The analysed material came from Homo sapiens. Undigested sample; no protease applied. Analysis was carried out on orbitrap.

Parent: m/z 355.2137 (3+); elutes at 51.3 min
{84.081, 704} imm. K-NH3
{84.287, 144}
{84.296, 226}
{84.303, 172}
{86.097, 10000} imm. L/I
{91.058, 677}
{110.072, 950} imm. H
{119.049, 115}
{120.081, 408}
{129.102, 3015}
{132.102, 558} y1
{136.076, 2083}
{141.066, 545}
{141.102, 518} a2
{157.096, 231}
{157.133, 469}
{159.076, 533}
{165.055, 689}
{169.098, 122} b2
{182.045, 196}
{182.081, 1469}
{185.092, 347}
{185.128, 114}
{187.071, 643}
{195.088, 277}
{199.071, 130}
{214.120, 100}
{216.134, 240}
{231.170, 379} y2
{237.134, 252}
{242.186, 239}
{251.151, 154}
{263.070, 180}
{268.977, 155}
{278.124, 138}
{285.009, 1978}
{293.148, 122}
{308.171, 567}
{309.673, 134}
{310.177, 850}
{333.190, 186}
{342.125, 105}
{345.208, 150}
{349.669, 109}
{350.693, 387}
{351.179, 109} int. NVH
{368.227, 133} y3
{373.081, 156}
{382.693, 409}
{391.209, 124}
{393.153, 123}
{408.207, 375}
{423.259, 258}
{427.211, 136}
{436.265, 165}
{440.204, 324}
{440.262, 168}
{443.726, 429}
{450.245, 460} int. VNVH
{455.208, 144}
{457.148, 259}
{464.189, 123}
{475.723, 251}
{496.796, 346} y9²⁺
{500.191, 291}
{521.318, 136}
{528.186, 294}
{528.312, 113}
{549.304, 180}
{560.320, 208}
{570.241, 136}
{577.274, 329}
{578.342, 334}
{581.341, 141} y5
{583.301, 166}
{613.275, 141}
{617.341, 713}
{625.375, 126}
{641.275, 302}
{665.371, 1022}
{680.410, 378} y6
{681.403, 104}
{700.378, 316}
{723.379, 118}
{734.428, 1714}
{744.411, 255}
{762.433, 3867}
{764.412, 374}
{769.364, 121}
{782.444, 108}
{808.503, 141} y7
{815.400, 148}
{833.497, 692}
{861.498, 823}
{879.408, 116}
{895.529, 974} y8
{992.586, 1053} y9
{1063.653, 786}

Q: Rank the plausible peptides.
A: APSKVNVHVL
Assignment confidence: 99%
Likely also present: IADM[Oxidation]GHLKY/3 at m/z 355.18, with y1 182.081, b2 185.128, y2 310.177, y3 423.259, y4 560.320, y5 617.341, b6 641.275